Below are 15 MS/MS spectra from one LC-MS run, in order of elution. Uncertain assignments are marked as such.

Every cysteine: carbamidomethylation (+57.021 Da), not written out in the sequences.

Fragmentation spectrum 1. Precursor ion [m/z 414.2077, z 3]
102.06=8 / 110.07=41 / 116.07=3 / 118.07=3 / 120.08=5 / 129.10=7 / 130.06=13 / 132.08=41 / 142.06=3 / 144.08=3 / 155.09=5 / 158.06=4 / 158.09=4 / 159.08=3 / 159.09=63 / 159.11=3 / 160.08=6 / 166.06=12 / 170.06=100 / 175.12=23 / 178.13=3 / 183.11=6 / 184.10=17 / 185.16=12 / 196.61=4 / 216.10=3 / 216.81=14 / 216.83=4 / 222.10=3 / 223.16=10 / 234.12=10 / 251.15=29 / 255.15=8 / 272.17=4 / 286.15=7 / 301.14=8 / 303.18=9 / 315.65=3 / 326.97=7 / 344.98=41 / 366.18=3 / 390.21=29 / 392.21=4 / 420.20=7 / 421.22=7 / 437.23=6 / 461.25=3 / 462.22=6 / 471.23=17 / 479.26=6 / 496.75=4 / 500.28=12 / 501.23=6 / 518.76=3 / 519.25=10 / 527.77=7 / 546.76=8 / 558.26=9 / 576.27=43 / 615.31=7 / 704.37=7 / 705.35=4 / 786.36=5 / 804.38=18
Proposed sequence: WLHK[Succinyl]GESQR
Conf.: 90%
Molecular formula: C54H81N17O17
Calculated mass: 1239.5996 Da
Mass error: +1.3 ppm
Measured neutral mass: 1239.601 Da
Specificity: one end was not made by the enzyme
Residues the ladder does not order: none
Peak assignments: 175.12 (y1); 303.18 (y2); 390.21 (y3); 519.25 (y4); 576.27 (y5); 804.38 (y6); 471.23 (y7(2+)); 527.77 (y8(2+)); 437.23 (b3); 158.09 (y1-NH3); 286.15 (y2-NH3); 558.26 (y5-H2O); 462.22 (y7-H2O(2+)); 518.76 (y8-H2O(2+)); 272.17 (a2); 479.26 (int(LHK[Succinyl])); 102.06 (E immonium); 110.07 (H immonium); 159.09 (W immonium)

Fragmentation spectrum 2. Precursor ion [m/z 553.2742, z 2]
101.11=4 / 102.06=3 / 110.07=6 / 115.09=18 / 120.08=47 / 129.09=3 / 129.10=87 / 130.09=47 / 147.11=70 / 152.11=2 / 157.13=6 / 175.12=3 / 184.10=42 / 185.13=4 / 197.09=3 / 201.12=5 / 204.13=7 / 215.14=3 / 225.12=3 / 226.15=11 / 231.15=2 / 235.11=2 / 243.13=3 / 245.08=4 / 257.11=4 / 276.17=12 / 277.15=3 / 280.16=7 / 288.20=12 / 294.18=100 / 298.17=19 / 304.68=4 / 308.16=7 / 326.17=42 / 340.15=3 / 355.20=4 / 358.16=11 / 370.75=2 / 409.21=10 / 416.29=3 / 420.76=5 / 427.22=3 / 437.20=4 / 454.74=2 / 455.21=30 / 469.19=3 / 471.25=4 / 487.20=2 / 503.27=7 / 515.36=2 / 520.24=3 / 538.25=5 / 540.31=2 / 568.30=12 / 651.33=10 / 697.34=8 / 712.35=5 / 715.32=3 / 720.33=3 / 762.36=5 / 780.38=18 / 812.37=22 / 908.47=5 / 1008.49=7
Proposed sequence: PK[Succinyl]ELEDFK
Conf.: 90%
Molecular formula: C50H76N10O18
Calculated mass: 1104.5339 Da
Mass error: -0.1 ppm
Protein match: Glutamate dehydrogenase 1, mitochondrial (Glud1, P26443)
Taxon: Mus musculus
Measured neutral mass: 1104.534 Da
Specificity: one end was not made by the enzyme
Residues the ladder does not order: none
Peak assignments: 147.11 (y1); 294.18 (y2); 409.21 (y3); 538.25 (y4); 651.33 (y5); 780.38 (y6); 1008.49 (y7); 326.17 (b2); 455.21 (b3); 568.30 (b4); 697.34 (b5); 812.37 (b6); 129.10 (y1-H2O); 130.09 (y1-NH3); 276.17 (y2-H2O); 277.15 (y2-NH3); 520.24 (y4-H2O); 762.36 (y6-H2O); 308.16 (b2-H2O); 437.20 (b3-H2O); 298.17 (a2); 427.22 (a3); 540.31 (a4); 215.14 (int(EL-CO)); 225.12 (int(EL-H2O)); 243.13 (int(EL)); 245.08 (int(ED)); 340.15 (int(K[Succinyl]E-H2O)); 358.16 (int(K[Succinyl]E)); 471.25 (int(K[Succinyl]EL)); 487.20 (int(ELED)); 101.11 (K immonium); 102.06 (E immonium); 120.08 (F immonium)

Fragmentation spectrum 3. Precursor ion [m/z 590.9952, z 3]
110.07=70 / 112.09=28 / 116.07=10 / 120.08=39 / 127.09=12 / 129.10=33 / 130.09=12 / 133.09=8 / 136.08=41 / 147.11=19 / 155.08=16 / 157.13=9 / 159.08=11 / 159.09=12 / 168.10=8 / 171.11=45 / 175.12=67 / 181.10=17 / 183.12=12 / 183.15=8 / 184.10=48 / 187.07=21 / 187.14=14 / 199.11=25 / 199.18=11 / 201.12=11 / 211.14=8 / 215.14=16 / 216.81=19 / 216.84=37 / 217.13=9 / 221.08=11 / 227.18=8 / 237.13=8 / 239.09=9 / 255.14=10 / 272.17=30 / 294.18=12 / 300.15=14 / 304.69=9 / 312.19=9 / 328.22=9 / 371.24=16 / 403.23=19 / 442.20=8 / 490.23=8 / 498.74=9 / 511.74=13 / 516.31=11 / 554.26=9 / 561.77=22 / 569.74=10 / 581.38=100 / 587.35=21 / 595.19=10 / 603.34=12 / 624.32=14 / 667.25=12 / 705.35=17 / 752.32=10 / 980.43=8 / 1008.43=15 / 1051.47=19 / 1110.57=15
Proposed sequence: PTLIVHGEK[Succinyl]DPLVPR
Conf.: 90%
Molecular formula: C80H131N21O24
Calculated mass: 1769.9676 Da
Mass error: -2.2 ppm
Protein match: Serine hydrolase BPHL (Bphl, Q8R164)
Taxon: Mus musculus
Measured neutral mass: 1769.964 Da
Specificity: one end was not made by the enzyme
Residues the ladder does not order: P1-T2, I4-V5, H6-D10, P11-L12
Peak assignments: 175.12 (y1); 272.17 (y2); 371.24 (y3); 581.38 (y5); 624.32 (y10(2+)); 199.11 (b2); 312.19 (b3); 255.14 (y2-NH3); 181.10 (b2-H2O); 294.18 (b3-H2O); 171.11 (a2); 328.22 (int(TLI)); 110.07 (H immonium); 112.09 (R-NH3 immonium)

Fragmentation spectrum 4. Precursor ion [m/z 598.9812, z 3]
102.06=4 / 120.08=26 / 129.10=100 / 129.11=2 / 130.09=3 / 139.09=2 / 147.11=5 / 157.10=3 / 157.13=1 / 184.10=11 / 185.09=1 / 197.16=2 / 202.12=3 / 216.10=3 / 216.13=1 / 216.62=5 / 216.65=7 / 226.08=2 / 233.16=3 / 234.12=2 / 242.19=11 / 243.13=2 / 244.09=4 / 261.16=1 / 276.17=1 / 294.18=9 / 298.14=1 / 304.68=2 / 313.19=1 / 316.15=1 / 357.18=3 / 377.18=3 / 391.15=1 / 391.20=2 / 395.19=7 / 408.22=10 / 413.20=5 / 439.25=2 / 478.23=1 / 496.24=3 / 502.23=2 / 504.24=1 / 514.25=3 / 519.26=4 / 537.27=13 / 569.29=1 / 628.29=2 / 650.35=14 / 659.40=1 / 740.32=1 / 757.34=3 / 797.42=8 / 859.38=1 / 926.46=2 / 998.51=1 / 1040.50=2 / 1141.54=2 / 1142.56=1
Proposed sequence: LKPSK[Succinyl]TNEFLENFK
Conf.: 85%
Other possibilities: other (prob. 15%)
Molecular formula: C82H127N19O26
Calculated mass: 1793.9200 Da
Mass error: +1.0 ppm
Protein match: Protein NipSnap homolog 3B (Nipsnap3b, Q9CQE1)
Taxon: Mus musculus
Measured neutral mass: 1793.922 Da
Specificity: one end was not made by the enzyme
Residues the ladder does not order: L1-K2, P3-T6
Peak assignments: 147.11 (y1); 294.18 (y2); 408.22 (y3); 537.27 (y4); 650.35 (y5); 797.42 (y6); 926.46 (y7); 1040.50 (y8); 242.19 (b2); 998.51 (b8); 129.10 (y1-H2O); 130.09 (y1-NH3); 276.17 (y2-H2O); 391.20 (y3-NH3); 519.26 (y4-H2O); 357.18 (int(LEN)); 395.19 (int(PSK[Succinyl]-H2O)); 413.20 (int(PSK[Succinyl])); 514.25 (int(PSK[Succinyl]T)); 628.29 (int(PSK[Succinyl]TN)); 757.34 (int(PSK[Succinyl]TNE)); 102.06 (E immonium); 120.08 (F immonium)

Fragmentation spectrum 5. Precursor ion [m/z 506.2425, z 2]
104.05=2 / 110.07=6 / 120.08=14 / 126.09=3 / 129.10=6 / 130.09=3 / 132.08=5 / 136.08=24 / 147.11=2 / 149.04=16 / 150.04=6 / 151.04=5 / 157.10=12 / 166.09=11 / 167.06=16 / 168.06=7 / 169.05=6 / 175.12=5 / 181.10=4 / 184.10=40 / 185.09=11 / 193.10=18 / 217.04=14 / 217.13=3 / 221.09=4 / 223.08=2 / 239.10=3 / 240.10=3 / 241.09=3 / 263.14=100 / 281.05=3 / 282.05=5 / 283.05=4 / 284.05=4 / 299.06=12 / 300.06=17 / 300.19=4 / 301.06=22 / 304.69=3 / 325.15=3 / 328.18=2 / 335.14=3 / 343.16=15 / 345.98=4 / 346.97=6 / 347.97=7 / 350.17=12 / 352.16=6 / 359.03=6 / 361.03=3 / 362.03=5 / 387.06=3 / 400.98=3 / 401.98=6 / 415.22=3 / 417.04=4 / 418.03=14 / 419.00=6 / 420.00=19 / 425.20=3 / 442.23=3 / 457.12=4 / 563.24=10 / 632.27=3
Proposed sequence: GYNK[Succinyl]VSPF
Conf.: 90%
Molecular formula: C47H66N10O15
Calculated mass: 1010.4709 Da
Mass error: -0.5 ppm
Protein match: 3-oxoacyl-[acyl-carrier-protein] synthase, mitochondrial (Oxsm, Q9D404)
Taxon: Mus musculus
Measured neutral mass: 1010.470 Da
Specificity: one end was not made by the enzyme
Residues the ladder does not order: G1-Y2
Peak assignments: 166.09 (y1); 263.14 (y2); 350.17 (y3); 221.09 (b2); 335.14 (b3); 563.24 (b4); 193.10 (a2); 415.22 (int(K[Succinyl]VS)); 442.23 (int(NK[Succinyl]V)); 120.08 (F immonium); 136.08 (Y immonium)

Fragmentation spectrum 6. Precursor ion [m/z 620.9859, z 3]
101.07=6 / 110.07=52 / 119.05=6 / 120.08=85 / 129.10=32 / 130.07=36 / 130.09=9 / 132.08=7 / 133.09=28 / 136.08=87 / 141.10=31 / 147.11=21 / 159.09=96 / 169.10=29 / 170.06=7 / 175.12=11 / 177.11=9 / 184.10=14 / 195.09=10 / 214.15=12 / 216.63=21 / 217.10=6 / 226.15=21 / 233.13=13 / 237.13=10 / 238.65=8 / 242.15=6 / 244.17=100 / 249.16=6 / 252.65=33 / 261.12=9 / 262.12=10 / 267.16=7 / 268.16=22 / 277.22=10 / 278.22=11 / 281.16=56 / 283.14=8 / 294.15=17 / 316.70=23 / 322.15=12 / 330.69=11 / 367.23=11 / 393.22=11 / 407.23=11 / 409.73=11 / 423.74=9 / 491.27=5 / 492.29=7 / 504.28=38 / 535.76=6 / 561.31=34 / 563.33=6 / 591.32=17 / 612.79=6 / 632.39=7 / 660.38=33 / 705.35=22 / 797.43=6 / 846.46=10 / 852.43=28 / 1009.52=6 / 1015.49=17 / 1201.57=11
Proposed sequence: PAVVHGVWYFNSPYPK
Conf.: 99%
Molecular formula: C92H125N21O21
Calculated mass: 1859.9359 Da
Mass error: -0.0 ppm
Protein match: Myelin-associated glycoprotein (Mag, P20917)
Taxon: Mus musculus
Measured neutral mass: 1859.936 Da
Residues the ladder does not order: P1-A2, S12-P13
Peak assignments: 147.11 (y1); 244.17 (y2); 407.23 (y3); 591.32 (y5); 705.35 (y6); 852.43 (y7); 1015.49 (y8); 1201.57 (y9); 169.10 (b2); 268.16 (b3); 367.23 (b4); 252.65 (b5(2+)); 561.31 (b6); 281.16 (b6(2+)); 660.38 (b7); 330.69 (b7(2+)); 846.46 (b8); 423.74 (b8(2+)); 1009.52 (b9); 129.10 (y1-H2O); 130.09 (y1-NH3); 226.15 (y2-H2O); 141.10 (a2); 632.39 (a7); 195.09 (int(HG)); 233.13 (int(PY-CO)); 237.13 (int(VH)); 261.12 (int(PY)); 262.12 (int(FN)); 294.15 (int(VHG)); 393.22 (int(VVHG)); 110.07 (H immonium); 120.08 (F immonium); 136.08 (Y immonium); 159.09 (W immonium)

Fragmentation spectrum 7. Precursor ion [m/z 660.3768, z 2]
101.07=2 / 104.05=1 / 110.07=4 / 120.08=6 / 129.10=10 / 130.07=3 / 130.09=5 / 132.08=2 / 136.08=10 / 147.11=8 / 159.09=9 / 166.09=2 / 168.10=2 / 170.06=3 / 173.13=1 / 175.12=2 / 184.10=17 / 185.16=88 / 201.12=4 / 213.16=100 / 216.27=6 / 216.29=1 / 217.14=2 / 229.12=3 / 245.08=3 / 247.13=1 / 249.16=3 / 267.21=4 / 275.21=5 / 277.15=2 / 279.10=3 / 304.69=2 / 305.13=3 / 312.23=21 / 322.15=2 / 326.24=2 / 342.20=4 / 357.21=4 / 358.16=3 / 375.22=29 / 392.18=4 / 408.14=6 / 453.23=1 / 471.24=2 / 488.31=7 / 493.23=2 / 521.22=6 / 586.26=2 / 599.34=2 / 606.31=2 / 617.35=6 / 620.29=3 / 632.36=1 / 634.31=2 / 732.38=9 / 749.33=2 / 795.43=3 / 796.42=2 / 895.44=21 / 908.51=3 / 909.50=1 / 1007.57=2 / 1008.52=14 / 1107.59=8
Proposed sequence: VLVLYDEIK[Succinyl]K
Conf.: 90%
Molecular formula: C62H102N12O19
Calculated mass: 1318.7384 Da
Mass error: +0.5 ppm
Measured neutral mass: 1318.739 Da
Specificity: one end was not made by the enzyme
Residues the ladder does not order: V1-L2
Peak assignments: 147.11 (y1); 375.22 (y2); 488.31 (y3); 617.35 (y4); 732.38 (y5); 895.44 (y6); 1008.52 (y7); 1107.59 (y8); 213.16 (b2); 312.23 (b3); 129.10 (y1-H2O); 130.09 (y1-NH3); 357.21 (y2-H2O); 599.34 (y4-H2O); 185.16 (a2); 245.08 (int(DE)); 249.16 (int(LY-CO)); 277.15 (int(LY)); 279.10 (int(YD)); 326.24 (int(LVL)); 342.20 (int(IK[Succinyl])); 358.16 (int(DEI)); 392.18 (int(LYD)); 408.14 (int(YDE)); 453.23 (int(EIK[Succinyl]-H2O)); 471.24 (int(EIK[Succinyl])); 521.22 (int(LYDE)); 136.08 (Y immonium)

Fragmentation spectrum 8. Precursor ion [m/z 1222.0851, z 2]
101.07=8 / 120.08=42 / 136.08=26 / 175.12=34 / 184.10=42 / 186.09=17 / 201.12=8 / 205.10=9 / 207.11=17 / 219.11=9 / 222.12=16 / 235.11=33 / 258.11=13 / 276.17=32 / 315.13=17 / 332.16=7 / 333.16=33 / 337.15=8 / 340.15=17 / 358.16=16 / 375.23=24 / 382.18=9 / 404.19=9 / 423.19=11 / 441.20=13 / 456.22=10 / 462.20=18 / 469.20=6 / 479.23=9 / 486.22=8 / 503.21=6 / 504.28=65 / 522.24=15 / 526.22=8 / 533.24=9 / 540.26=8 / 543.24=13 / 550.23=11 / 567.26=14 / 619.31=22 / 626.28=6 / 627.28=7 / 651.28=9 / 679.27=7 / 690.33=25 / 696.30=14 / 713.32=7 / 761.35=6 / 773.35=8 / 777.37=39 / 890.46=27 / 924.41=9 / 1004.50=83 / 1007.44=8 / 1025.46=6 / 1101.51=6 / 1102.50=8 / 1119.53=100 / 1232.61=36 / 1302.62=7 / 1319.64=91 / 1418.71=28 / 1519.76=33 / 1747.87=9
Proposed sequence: YAFGQEK[Succinyl]TVSLN[Deamidated]NLSADEVTR
Conf.: 90%
Molecular formula: C105H163N27O40
Calculated mass: 2442.1551 Da
Mass error: +0.2 ppm
Protein match: NADH dehydrogenase [ubiquinone] 1 alpha subcomplex subunit 2 (Ndufa2, Q9CQ75)
Taxon: Mus musculus
Measured neutral mass: 2442.156 Da
Residues the ladder does not order: Y1-A2, G4-Q5
Peak assignments: 175.12 (y1); 276.17 (y2); 375.23 (y3); 504.28 (y4); 619.31 (y5); 690.33 (y6); 777.37 (y7); 890.46 (y8); 1004.50 (y9); 1119.53 (y10); 1232.61 (y11); 1319.64 (y12); 1418.71 (y13); 1519.76 (y14); 1747.87 (y15); 235.11 (b2); 382.18 (b3); 567.26 (b5); 696.30 (b6); 924.41 (b7); 1025.46 (b8); 1101.51 (y10-H2O); 1102.50 (y10-NH3); 1302.62 (y12-NH3); 550.23 (b5-NH3); 679.27 (b6-NH3); 1007.44 (b8-H2O); 207.11 (a2); 186.09 (int(GQ)); 201.12 (int(TV)); 205.10 (int(FG)); 219.11 (int(AF)); 258.11 (int(QE)); 315.13 (int(GQE)); 333.16 (int(FGQ)); 340.15 (int(EK[Succinyl]-H2O)); 358.16 (int(EK[Succinyl])); 404.19 (int(AFGQ)); 462.20 (int(FGQE)); 486.22 (int(QEK[Succinyl])); 543.24 (int(GQEK[Succinyl])); 101.07 (Q immonium); 120.08 (F immonium); 136.08 (Y immonium)

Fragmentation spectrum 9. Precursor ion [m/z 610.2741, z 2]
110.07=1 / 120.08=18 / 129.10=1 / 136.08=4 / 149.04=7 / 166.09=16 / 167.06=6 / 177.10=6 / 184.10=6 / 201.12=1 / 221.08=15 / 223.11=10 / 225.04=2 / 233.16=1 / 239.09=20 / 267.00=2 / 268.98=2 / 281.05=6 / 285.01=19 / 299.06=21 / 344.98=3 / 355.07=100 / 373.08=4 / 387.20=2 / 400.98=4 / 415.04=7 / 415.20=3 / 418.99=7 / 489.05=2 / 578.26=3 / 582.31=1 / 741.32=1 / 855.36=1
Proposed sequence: K[Succinyl]WYYNAAGF
Conf.: 75%
Other possibilities: other (prob. 25%)
Measured neutral mass: 1218.534 Da
Peak assignments: 166.09 (y1); 223.11 (y2); 415.20 (b2); 578.26 (b3); 741.32 (b4); 855.36 (b5); 201.12 (a1); 387.20 (a2); 120.08 (F immonium); 136.08 (Y immonium)

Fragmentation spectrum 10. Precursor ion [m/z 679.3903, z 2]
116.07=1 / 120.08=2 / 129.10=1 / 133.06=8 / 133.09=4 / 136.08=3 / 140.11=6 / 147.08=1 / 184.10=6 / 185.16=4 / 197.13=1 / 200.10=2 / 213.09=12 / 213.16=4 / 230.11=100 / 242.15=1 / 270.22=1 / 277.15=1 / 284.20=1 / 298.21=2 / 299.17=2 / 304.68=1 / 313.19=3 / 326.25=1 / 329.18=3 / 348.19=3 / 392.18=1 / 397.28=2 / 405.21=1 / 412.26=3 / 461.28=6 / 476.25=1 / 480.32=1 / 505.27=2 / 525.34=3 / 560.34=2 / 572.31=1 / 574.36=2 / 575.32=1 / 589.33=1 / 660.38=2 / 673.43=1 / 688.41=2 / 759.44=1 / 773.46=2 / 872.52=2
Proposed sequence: LVAQLYK[Succinyl]IVPN
Conf.: 90%
Molecular formula: C64H104N14O18
Calculated mass: 1356.7653 Da
Mass error: +0.5 ppm
Protein match: Citrate synthase, mitochondrial (Cs, Q9CZU6)
Taxon: Mus musculus
Measured neutral mass: 1356.766 Da
Specificity: one end was not made by the enzyme
Residues the ladder does not order: L1-V2, K7-I8
Peak assignments: 133.06 (y1); 230.11 (y2); 329.18 (y3); 213.16 (b2); 284.20 (b3); 412.26 (b4); 525.34 (b5); 688.41 (b6); 213.09 (y2-NH3); 185.16 (a2); 197.13 (int(VP)); 200.10 (int(AQ)); 242.15 (int(QL)); 277.15 (int(LY)); 299.17 (int(VAQ)); 313.19 (int(AQL)); 392.18 (int(YK[Succinyl])); 405.21 (int(QLY)); 476.25 (int(AQLY)); 505.27 (int(LYK[Succinyl])); 136.08 (Y immonium)

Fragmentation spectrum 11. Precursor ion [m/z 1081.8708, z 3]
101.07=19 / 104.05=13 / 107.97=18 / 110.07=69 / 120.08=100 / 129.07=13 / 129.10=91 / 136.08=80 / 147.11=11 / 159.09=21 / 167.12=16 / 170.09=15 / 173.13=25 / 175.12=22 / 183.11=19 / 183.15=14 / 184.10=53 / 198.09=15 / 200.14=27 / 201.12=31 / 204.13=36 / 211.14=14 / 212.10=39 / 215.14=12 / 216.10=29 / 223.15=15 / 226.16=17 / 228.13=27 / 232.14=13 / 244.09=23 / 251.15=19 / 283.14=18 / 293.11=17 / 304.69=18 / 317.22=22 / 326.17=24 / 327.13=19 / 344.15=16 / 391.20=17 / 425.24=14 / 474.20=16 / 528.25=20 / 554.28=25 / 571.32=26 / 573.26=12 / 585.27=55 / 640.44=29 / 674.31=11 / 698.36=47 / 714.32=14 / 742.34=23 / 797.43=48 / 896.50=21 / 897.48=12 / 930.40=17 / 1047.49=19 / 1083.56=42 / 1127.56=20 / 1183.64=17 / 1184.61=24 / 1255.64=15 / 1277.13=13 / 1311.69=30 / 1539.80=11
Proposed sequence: VTN[Deamidated]GAFTGEISPGMIK[Succinyl]DLGATWVVLGHSER
Conf.: 40%
Other possibilities: other (prob. 60%)
Measured neutral mass: 3242.591 Da
Peak assignments: 175.12 (y1); 528.25 (y4); 585.27 (y5); 698.36 (y6); 797.43 (y7); 896.50 (y8); 1183.64 (y10); 1311.69 (y12); 1539.80 (y14); 1083.56 (y19(2+)); 201.12 (b2); 183.11 (b2-H2O); 573.26 (b6-H2O); 674.31 (b7-H2O); 173.13 (a2); 244.09 (int(N[Deamidated]GA)); 742.34 (int(PGMIK[Succinyl]D)); 104.05 (M immonium); 110.07 (H immonium); 120.08 (F immonium); 159.09 (W immonium)

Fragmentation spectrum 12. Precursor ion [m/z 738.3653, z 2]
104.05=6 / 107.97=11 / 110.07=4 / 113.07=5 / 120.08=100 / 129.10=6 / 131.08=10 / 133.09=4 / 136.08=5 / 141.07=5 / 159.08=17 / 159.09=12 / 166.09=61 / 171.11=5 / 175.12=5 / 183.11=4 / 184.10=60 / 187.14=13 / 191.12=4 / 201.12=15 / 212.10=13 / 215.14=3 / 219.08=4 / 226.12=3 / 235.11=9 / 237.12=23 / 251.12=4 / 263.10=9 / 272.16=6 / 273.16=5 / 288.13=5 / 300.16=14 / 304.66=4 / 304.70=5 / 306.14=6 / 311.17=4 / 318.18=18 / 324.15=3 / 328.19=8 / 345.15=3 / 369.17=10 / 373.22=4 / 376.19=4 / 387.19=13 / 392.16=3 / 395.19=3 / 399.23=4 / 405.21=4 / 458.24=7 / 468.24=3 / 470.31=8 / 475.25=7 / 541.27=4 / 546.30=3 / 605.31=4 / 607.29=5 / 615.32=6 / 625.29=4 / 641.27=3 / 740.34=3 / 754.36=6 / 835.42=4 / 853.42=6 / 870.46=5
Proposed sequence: LGFMSAFVK[Succinyl]ASAF
Conf.: 90%
Molecular formula: C70H102N14O19S
Calculated mass: 1474.7166 Da
Mass error: -0.4 ppm
Protein match: Dihydrolipoyllysine-residue succinyltransferase component of 2-oxoglutarate dehydrogenase complex, mitochondrial (Dlst, Q9D2G2)
Taxon: Mus musculus
Measured neutral mass: 1474.716 Da
Specificity: one end was not made by the enzyme
Residues the ladder does not order: L1-G2, M4-A6
Peak assignments: 166.09 (y1); 237.12 (y2); 324.15 (y3); 395.19 (y4); 171.11 (b2); 318.18 (b3); 607.29 (b6); 754.36 (b7); 853.42 (b8); 541.27 (b9(2+)); 306.14 (y3-H2O); 835.42 (b8-H2O); 131.08 (int(SA-CO)); 141.07 (int(SA-H2O)); 159.08 (int(SA)); 219.08 (int(MS)); 272.16 (int(K[Succinyl]A-CO)); 300.16 (int(K[Succinyl]A)); 328.19 (int(VK[Succinyl])); 399.23 (int(VK[Succinyl]A)); 405.21 (int(SAFV)); 475.25 (int(FVK[Succinyl])); 104.05 (M immonium); 120.08 (F immonium)

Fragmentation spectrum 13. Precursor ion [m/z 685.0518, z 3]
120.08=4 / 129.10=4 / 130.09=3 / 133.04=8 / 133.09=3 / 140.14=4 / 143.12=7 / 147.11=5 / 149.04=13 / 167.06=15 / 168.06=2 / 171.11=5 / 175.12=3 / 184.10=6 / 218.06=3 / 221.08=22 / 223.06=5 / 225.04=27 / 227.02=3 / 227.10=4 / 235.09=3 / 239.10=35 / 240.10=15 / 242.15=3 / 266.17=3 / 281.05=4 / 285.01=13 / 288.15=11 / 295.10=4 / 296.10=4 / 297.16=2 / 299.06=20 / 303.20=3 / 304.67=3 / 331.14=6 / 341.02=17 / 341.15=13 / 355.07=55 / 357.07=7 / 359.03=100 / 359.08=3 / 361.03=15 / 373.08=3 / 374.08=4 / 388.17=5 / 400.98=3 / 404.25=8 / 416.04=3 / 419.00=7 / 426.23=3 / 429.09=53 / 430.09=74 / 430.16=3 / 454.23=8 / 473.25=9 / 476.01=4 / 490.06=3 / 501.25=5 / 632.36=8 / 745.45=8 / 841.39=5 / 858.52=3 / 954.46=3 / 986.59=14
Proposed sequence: GLCGIPENLIGALLK[Succinyl]TGVK
Conf.: 40%
Other possibilities: other (prob. 60%)
Measured neutral mass: 2052.134 Da
Peak assignments: 147.11 (y1); 303.20 (y3); 404.25 (y4); 632.36 (y5); 745.45 (y6); 858.52 (y7); 986.59 (y9); 171.11 (b2); 331.14 (b3); 388.17 (b4); 501.25 (b5); 841.39 (b8); 954.46 (b9); 129.10 (y1-H2O); 130.09 (y1-NH3); 143.12 (a2); 473.25 (a5); 133.04 (C(cam) immonium)

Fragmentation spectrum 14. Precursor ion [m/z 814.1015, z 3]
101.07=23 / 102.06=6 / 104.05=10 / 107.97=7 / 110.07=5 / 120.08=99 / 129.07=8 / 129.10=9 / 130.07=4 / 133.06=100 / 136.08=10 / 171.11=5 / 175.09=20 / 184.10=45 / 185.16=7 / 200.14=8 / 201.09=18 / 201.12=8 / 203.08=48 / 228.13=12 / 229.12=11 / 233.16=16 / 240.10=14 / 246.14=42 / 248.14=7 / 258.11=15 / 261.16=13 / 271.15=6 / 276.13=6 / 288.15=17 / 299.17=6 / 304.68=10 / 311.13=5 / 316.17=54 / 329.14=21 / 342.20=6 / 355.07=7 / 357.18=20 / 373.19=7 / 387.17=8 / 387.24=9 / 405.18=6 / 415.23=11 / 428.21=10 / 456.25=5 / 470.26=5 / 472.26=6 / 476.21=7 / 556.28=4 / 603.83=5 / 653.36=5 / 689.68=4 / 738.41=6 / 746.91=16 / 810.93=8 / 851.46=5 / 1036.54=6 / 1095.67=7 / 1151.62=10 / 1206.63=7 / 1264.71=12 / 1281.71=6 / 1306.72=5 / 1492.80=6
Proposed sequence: MALVGLGVSHSVLK[Succinyl]QVAEQFLN
Conf.: 40%
Other possibilities: other (prob. 60%)
Measured neutral mass: 2439.283 Da
Peak assignments: 133.06 (y1); 246.14 (y2); 203.08 (b2); 316.17 (b3); 415.23 (b4); 472.26 (b5); 1151.62 (b12); 1264.71 (b13); 1492.80 (b14); 746.91 (b14(2+)); 810.93 (b15(2+)); 228.13 (y2-H2O); 229.12 (y2-NH3); 738.41 (b14-NH3(2+)); 851.46 (b16-H2O(2+)); 175.09 (a2); 387.24 (a4); 171.11 (int(GL)); 201.09 (int(AE)); 233.16 (int(FL-CO)); 240.10 (int(EQ-H2O)); 248.14 (int(QF-CO)); 258.11 (int(EQ)); 261.16 (int(FL)); 276.13 (int(QF)); 299.17 (int(QVA)); 311.13 (int(AEQ-H2O)); 329.14 (int(AEQ)); 342.20 (int(LK[Succinyl])); 357.18 (int(K[Succinyl]Q)); 387.17 (int(EQF-H2O)); 405.18 (int(EQF)); 428.21 (int(QVAE)); 456.25 (int(K[Succinyl]QV)); 470.26 (int(LK[Succinyl]Q)); 476.21 (int(AEQF)); 101.07 (Q immonium); 102.06 (E immonium); 104.05 (M immonium); 110.07 (H immonium); 120.08 (F immonium)

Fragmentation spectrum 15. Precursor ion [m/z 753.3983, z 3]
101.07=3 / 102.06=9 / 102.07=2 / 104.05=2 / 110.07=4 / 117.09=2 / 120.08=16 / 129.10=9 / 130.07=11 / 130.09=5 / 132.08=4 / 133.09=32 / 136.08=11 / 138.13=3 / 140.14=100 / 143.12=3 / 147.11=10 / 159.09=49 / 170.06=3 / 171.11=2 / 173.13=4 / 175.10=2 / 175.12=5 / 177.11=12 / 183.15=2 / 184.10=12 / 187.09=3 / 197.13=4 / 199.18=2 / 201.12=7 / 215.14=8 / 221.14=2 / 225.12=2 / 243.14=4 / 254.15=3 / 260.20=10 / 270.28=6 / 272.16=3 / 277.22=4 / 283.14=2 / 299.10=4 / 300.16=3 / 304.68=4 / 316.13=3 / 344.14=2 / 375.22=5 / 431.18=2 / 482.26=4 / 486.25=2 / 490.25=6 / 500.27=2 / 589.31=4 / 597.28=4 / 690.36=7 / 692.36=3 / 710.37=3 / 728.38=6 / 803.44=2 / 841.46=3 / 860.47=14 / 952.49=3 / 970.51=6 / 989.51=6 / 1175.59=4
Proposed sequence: K[Succinyl]N[Deamidated]GLTLIELWEGLTVDDIK
Conf.: 90%
Molecular formula: C102H164N22O35
Calculated mass: 2257.1729 Da
Mass error: +0.1 ppm
Protein match: Succinyl-CoA:3-ketoacid coenzyme A transferase 1, mitochondrial (Oxct1, Q9D0K2)
Taxon: Mus musculus
Measured neutral mass: 2257.173 Da
Residues the ladder does not order: K1-N2, G3-L6
Peak assignments: 147.11 (y1); 260.20 (y2); 375.22 (y3); 490.25 (y4); 589.31 (y5); 690.36 (y6); 803.44 (y7); 860.47 (y8); 989.51 (y9); 1175.59 (y10); 344.14 (b2); 728.38 (b6); 841.46 (b7); 970.51 (b8); 129.10 (y1-H2O); 130.09 (y1-NH3); 486.25 (y9-H2O(2+)); 597.28 (b5-H2O); 710.37 (b6-H2O); 952.49 (b8-H2O); 201.12 (a1); 431.18 (int(TVDD)); 102.06 (E immonium); 159.09 (W immonium)

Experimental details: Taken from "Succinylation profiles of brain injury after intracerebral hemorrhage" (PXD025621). The sample material stems from Mus musculus. Conditions of this sample: strain: C57BL/6; material: brain tissue; treatment: sham (saline injection); time: 3 days after surgery; extract: succinyllysine-enriched peptides. The digesting enzyme was trypsin. Data were collected with HCD fragmentation on Q Exactive HF.